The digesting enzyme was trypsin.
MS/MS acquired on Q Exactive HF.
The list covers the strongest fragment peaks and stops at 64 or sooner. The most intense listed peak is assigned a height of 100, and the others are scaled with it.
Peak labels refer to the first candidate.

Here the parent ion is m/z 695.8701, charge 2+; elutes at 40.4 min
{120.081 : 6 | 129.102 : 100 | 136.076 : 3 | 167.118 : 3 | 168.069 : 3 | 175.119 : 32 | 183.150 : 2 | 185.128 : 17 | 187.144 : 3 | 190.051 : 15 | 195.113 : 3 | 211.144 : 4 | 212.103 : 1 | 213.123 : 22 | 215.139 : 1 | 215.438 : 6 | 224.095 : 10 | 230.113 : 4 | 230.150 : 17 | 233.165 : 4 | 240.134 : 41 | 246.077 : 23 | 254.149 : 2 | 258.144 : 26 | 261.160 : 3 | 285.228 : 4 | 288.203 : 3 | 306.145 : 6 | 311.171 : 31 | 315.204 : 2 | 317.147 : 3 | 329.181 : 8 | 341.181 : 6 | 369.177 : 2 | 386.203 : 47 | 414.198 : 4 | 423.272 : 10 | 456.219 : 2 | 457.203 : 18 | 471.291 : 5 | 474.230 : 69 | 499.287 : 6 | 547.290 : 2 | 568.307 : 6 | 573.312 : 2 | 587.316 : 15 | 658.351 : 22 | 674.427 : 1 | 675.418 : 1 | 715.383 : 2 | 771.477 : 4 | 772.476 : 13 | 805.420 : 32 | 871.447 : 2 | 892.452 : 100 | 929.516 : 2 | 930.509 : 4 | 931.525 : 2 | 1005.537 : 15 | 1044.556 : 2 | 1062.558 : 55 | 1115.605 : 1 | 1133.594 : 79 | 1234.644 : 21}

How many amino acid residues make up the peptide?
The peptide has 13 residues.

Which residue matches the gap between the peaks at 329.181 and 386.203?
Gap 57.022: glycine (G), residue mass 57.021.

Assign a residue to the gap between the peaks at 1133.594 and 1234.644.
A gap of 101.050 fits threonine (T), residue mass 101.048.

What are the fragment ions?
175.119 is y1+ +R | 474.230 is y4+ +PSD | 587.316 is y5+ +I | 658.351 is y6+ +A | 805.420 is y7+ +F | 892.452 is y8+ +S | 1005.537 is y9+ +I | 1062.558 is y10+ +G | 1133.594 is y11+ +A | 1234.644 is y12+ +T | 258.144 is b2+ +[Carbamidomethyl]-VT | 329.181 is b3+ +A | 386.203 is b4+ +G | 499.287 is b5+ +I | 456.219 is y4-H2O+ | 457.203 is y4-NH3+ | 1044.556 is y10-H2O+ | 240.134 is b2-H2O+ | 311.171 is b3-H2O+ | 568.307 is b6-H2O+ | 715.383 is b7-H2O+ | 129.102 is a1+ | 230.150 is a2+ | 471.291 is a5+ | 183.150 is internal IP-CO | 185.128 is internal AI | 211.144 is internal IP | 212.103 is internal TAG-H2O | 230.113 is internal TAG | 306.145 is internal SFA | 120.081 is Imm-F

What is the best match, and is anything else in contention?
[Carbamidomethyl]-VTAGISFAIPSDR (85%)

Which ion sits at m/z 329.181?
m/z: 329.181 | Ion: b3+ | Description: the first 3 residues (VTA), charge 1+